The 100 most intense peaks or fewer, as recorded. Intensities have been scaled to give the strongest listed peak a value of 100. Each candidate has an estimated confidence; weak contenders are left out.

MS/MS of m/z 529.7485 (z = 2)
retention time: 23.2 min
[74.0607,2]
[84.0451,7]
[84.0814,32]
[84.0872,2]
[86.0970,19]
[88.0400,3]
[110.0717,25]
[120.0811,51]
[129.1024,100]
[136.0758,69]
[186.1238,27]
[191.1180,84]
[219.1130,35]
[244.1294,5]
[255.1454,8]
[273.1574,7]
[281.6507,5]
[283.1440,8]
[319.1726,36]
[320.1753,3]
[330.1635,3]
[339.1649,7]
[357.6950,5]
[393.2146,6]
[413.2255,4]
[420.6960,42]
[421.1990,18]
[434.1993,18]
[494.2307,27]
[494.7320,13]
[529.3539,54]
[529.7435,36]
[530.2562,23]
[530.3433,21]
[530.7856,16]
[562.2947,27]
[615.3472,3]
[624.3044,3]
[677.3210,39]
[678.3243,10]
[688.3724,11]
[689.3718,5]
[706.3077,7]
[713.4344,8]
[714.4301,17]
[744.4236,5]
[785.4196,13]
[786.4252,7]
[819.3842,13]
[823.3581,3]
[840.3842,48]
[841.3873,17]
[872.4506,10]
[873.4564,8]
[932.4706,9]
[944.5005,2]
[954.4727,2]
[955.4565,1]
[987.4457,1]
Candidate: AFYDKDGSR 99%
Modifications: none
Elemental formula: C46H67N13O16
Precursor error: -0.4 ppm
Share of listed intensity explained: 54%
Observed mass: 1057.482 Da
Marked peaks:
84.08: immonium K-NH3
88.04: immonium D
120.08: immonium F
136.08: immonium Y
191.12: a2+
219.11: b2+
244.13: int. DK
281.65: y5++
319.17: y3+
320.18: y3+ 13C
339.16: y6++
420.70: y7++
421.20: y7++ 13C
434.20: y4+
494.23: y8++
494.73: y8++ 13C
562.29: y5+
677.32: y6+
678.32: y6+ 13C
823.36: y7-NH3+
840.38: y7+
841.39: y7+ 13C
987.45: y8+

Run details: Organism(s): Mus musculus. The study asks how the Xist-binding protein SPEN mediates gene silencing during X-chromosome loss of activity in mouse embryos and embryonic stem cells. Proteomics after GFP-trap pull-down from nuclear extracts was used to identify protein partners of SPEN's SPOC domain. The digest was prepared with trypsin. Spectra were recorded on Q Exactive HF-X using HCD fragmentation.